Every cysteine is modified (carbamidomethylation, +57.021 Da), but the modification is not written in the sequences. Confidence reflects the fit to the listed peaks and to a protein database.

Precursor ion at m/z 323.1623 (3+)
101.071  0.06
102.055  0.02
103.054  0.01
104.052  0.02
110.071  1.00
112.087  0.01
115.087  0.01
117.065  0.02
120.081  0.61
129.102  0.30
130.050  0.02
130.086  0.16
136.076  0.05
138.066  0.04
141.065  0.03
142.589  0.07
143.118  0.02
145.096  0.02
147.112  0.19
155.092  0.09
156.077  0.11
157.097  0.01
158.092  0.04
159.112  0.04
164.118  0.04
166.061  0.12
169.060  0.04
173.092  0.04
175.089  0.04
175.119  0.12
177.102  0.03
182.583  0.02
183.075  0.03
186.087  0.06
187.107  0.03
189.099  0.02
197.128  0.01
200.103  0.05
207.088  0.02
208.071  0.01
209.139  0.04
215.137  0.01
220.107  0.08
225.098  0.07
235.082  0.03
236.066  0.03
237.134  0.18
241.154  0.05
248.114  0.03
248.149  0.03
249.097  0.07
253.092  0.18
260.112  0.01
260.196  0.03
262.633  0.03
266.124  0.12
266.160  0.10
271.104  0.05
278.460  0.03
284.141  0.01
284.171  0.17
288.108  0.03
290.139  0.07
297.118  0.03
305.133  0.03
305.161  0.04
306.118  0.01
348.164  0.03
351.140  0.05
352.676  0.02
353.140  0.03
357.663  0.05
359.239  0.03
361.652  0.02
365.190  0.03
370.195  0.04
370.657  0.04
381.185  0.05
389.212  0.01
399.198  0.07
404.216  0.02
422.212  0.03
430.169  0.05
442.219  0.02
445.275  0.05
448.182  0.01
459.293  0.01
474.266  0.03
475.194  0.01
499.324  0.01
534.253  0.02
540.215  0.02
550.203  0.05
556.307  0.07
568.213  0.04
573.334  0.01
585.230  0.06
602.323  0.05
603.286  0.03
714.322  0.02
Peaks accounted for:
147.112: y1+
284.171: y2+
142.589: y2++
399.198: y3+
200.103: y3++
603.286: y5+
290.139: y7+++
237.134: b2+
365.190: b3+
422.212: b4+
129.102: y1-H2O+
130.086: y1-NH3+
266.160: y2-H2O+
381.185: y3-H2O+
714.322: y6-NH3+
357.663: y6-NH3++
348.164: b3-NH3+
209.139: a2+
158.092: int(QG-CO)
186.087: int(QG)
225.098: int(DH-CO)
253.092: int(DH)
266.124: int(HQ)
448.182: int(QGFD)
101.071: immonium Q
110.071: immonium H
120.081: immonium F
Top hit: VHQGFDHK (high)
Modified residues: none
Chemical formula: C43H62N14O12
Monoisotopic mass: 966.4672 Da
Precursor mass error: -2.2 ppm
Share of listed intensity explained: 60%
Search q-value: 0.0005

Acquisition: The proteins underwent trypsin digestion. Tandem mass spectra were obtained on Q Exactive.